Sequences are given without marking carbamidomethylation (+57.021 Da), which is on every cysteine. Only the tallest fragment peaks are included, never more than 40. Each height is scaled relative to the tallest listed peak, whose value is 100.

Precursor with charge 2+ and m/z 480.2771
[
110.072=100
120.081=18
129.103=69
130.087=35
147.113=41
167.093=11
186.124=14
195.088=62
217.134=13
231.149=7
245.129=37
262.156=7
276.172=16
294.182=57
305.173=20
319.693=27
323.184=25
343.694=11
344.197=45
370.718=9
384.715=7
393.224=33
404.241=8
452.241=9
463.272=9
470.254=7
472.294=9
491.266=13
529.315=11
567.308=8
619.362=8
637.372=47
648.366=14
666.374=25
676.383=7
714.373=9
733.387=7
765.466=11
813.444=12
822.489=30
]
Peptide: HGKPFVFK (near certain)
Modified residues: none; Error: +0.8 ppm; Intensity explained: 81%; Taxon: Homo sapiens; Observed mass: 958.540 Da; Order not shown by the fragments: P4-F5
Fragment ions: imm H (110.072), imm F (120.081), y1-H2O (129.103), y1-NH3 (130.087), y1 (147.113), a2 (167.093), int(GK) (186.124), b2 (195.088), int(PF-CO) (217.134), int(PF) (245.129), y2-H2O (276.172), y2 (294.182), b3-H2O (305.173), b3 (323.184), int(PFV) (344.197), int(KPFV) (472.294), int(PFVF) (491.266), b5 (567.308), y5 (637.372), b6-H2O (648.366), b6 (666.374), y6 (765.466), b7 (813.444), y7 (822.489)

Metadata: The sample is from Homo sapiens. For digestion, trypsin was used. The spectra were recorded with HCD fragmentation.